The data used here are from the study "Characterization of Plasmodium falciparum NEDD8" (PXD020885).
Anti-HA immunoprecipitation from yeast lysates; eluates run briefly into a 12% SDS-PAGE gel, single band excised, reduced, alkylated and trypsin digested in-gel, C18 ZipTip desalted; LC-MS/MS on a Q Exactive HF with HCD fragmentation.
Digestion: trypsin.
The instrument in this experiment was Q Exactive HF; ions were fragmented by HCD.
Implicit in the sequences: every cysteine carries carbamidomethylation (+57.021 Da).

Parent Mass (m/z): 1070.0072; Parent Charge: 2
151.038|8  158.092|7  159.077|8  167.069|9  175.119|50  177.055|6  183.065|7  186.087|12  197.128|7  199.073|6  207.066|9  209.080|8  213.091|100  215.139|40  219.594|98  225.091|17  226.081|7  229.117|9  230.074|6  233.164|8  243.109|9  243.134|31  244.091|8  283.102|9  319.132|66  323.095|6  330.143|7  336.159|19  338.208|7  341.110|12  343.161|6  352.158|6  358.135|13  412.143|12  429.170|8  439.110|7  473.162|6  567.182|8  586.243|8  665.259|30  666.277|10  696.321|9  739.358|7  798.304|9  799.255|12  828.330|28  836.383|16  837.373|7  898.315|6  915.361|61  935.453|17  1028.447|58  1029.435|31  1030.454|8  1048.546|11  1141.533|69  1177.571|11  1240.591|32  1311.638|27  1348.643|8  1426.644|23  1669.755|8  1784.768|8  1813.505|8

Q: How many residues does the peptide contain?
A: 19 residues long.

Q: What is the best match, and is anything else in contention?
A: ELLDNQDAVILSYGCTGDR
Chance of being right: 99%
Competing matches: -

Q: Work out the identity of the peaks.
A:
1141.533  y10
915.361  y8
1028.447  y9
175.119  y1
215.139  a2
1240.591  y11
243.134  b2
665.259  y6
828.330  y7
1311.638  y12
1426.644  y13
358.135  int(DNQ)
243.109  int(NQ)
696.321  b6-NH3
229.117  int(LD)
159.077  int(TG)
429.170  int(NQDA)
244.091  int(QD)
330.143  y3-NH3
158.092  y1-NH3
338.208  b3-H2O
343.161  int(LDN)
473.162  int(DNQD)

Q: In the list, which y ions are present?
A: y1, y6, y7, y8, y9, y10, y11, y12 and y13.